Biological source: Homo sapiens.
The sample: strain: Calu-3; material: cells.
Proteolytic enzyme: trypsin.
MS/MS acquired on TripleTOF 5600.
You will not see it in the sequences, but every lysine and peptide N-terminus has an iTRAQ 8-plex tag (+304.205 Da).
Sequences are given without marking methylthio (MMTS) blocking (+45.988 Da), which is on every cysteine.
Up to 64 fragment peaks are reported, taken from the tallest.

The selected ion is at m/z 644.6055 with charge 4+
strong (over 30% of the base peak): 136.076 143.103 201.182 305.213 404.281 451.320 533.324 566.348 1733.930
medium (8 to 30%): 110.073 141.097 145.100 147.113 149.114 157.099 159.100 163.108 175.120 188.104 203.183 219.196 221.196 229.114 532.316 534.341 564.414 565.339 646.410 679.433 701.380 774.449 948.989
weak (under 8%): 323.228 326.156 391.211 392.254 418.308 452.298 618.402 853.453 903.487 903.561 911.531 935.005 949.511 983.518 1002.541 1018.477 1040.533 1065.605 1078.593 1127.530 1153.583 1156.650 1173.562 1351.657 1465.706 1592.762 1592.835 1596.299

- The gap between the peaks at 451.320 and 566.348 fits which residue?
  Peak-to-peak difference 115.028; matches aspartate (D), residue mass 115.027.

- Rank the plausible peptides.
  VELQELNDRFANYIDK [99%]

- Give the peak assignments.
  566.348 [y2+]; 136.076 [Imm-Y]; 451.320 [y1+]; 533.324 [b2+]; 404.281 [b1+]; 1733.930 [b12+]; 305.213 [whole tag]; 646.410 [b3+]; 948.989 [b13++]; 679.433 [y3+]; 701.380 [b9++]; 1156.650 [y7-H2O+]

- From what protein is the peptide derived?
  Vimentin (VIM, P08670), residues 105 to 120.

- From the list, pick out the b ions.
  b1, b2, b3, b9, b12 and b13.

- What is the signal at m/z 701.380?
  That peak, m/z 701.380, is b9++: the first 9 residues (VELQELNDR), charge 2+.

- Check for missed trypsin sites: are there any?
  1 missed: after R9.